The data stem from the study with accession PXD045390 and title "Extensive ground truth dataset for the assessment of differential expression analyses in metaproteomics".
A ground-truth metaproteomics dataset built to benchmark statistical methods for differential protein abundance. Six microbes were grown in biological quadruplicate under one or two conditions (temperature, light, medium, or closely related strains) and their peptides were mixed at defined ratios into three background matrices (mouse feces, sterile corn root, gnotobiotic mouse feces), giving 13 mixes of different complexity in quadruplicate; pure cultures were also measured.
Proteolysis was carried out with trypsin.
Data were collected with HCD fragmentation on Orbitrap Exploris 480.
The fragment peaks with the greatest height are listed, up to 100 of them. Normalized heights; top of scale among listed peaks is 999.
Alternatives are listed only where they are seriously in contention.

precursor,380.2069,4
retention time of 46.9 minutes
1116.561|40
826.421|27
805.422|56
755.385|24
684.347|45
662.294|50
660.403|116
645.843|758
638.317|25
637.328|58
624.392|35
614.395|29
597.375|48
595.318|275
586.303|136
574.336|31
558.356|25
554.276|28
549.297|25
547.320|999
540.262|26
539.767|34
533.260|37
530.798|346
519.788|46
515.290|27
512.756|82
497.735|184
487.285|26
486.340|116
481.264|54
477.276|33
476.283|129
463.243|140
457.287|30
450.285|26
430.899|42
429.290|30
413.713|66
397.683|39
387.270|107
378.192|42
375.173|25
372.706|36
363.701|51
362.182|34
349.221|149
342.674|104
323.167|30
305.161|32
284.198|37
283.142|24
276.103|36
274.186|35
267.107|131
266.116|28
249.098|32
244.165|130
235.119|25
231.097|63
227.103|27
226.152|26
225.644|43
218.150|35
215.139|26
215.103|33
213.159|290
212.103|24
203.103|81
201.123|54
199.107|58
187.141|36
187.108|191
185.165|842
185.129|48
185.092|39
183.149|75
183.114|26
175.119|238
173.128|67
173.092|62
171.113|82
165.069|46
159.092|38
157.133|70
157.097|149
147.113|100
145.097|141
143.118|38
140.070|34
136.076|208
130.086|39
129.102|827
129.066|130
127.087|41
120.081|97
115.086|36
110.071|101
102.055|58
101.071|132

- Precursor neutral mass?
  1516.798 Da [(m/z − 1.00728) × 4].

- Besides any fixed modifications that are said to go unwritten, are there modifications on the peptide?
  Modifications to report: none.

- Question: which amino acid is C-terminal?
  Arginine, i.e. R.

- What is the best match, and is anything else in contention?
  AGVTEVRPEEFKR (prob. 99%)

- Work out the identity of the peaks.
  645.843 → y10++
530.798 → y8++
595.318 → y9++
175.119 → y1
101.071 → a2
129.066 → b2
120.081 → Imm-F
102.055 → Imm-E
637.328 → y10-NH3++
805.422 → y6
481.264 → y7++
225.644 → y3++
430.899 → y10+++
450.285 → y3

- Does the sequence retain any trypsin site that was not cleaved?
  No cut occurred after K12, so the count is 1.

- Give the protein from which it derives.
  Formyl-methanofuran dehydrogenase subunit (glxC, Q1M5I0, Rhizobium johnstonii), residues 212 to 224; number of other genes with the same peptide: 5.